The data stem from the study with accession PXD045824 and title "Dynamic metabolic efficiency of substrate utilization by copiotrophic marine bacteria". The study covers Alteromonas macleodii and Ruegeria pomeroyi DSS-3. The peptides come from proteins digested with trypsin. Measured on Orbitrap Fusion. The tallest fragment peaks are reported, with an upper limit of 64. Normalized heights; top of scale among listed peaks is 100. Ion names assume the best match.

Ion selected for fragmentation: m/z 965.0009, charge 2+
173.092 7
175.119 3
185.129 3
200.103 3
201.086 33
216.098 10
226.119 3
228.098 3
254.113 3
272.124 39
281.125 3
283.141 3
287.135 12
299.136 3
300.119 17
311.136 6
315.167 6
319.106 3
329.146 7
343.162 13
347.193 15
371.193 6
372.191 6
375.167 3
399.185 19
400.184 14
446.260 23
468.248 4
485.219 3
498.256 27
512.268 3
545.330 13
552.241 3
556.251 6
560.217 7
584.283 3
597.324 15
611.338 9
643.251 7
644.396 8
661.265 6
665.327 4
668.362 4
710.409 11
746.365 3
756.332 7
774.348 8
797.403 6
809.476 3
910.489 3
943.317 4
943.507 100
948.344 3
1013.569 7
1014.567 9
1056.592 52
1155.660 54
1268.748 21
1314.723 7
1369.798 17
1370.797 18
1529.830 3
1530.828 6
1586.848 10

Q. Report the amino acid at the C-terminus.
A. It is lysine (K).

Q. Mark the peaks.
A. 347.193 = y3 +AEK | 446.260 = y4 +V | 545.330 = y5 +V | 644.396 = y6 +V | 943.507 = y9 +PSD | 1056.592 = y10 +L | 1155.660 = y11 +V | 1268.748 = y12 +I | 1369.798 = y13 +T | 1529.830 = y14 +C[Carbamidomethyl] | 1586.848 = y15 +G | 201.086 = b2 +AE | 272.124 = b3 +A | 343.162 = b4 +A | 400.184 = b5 +G | 560.217 = b6 +C[Carbamidomethyl] | 661.265 = b7 +T | 774.348 = b8 +I | 254.113 = b3-18 | 643.251 = b7-18 | 756.332 = b8-18 | 173.092 = a2 | 315.167 = a4 | 372.191 = a5 | 200.103 = internal-AAG | 300.119 = internal-PSD | 319.106 = internal-GC[Carbamidomethyl]T | 329.146 = internal-EAAG | 399.185 = internal-PSDV | 498.256 = internal-PSDVV | 597.324 = internal-PSDVVV | 1370.797 = y13 iso1

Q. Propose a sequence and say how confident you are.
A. AEAAGC[Carbamidomethyl]TIVLPSDVVVAEK (confidence 0.99)

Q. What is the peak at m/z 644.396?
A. Ion y6 is the peak at m/z 644.396: the last 6 residues (VVVAEK), charge 1+.

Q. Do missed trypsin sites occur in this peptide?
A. Zero.

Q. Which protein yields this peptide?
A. Phosphoglycerate kinase (pgk, Q5LR94, Ruegeria pomeroyi), residues 253 to 271.

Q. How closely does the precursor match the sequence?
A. By calculation the m/z is 965.0035, which means an error of -2.7 ppm.